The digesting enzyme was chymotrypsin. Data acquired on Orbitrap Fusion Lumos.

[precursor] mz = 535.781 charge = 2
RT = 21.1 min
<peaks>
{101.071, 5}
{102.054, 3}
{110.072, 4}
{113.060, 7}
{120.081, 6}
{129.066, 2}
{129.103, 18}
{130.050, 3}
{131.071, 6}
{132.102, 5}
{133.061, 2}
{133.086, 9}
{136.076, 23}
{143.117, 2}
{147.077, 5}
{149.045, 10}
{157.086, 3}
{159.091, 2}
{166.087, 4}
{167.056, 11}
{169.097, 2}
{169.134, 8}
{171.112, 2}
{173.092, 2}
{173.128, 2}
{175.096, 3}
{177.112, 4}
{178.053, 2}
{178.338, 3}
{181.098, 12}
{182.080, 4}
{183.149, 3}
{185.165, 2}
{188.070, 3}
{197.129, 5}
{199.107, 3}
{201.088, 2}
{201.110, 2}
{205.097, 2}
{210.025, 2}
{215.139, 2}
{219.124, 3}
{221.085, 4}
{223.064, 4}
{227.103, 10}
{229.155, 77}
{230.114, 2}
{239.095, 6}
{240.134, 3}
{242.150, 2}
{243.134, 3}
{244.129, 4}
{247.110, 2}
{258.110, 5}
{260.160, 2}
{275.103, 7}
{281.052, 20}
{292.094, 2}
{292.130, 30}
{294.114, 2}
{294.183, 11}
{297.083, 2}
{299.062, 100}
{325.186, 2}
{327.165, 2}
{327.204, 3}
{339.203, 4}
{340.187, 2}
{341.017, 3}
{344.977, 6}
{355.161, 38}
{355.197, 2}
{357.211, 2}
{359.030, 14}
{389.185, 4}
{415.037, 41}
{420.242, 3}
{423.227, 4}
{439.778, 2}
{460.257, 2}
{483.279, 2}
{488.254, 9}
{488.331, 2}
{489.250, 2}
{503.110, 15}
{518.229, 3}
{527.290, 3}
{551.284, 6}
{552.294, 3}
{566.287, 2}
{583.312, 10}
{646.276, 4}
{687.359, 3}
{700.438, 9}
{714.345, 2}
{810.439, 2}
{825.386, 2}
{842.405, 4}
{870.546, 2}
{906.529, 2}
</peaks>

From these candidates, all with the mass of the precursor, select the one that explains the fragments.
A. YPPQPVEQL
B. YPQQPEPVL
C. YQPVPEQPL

YQPVPEQPL, candidate C.

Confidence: confident, 99%
Fragment assignments:
- 132.102: y1
- 229.155: y2
- 357.211: y3
- 583.312: y5
- 292.130: b2
- 389.185: b3
- 488.254: b4
- 714.345: b6
- 842.405: b7
- 339.203: y3-H2O
- 340.187: y3-NH3
- 566.287: y5-NH3
- 275.103: b2-NH3
- 825.386: b7-NH3
- 460.257: a4
- 294.183: internal-PVP
- 325.186: internal-QPV
- 355.161: internal-PEQ
- 423.227: internal-PVPE
- 551.284: internal-PVPEQ
- 101.071: imm(Q)
- 102.054: imm(E)
- 136.076: imm(Y)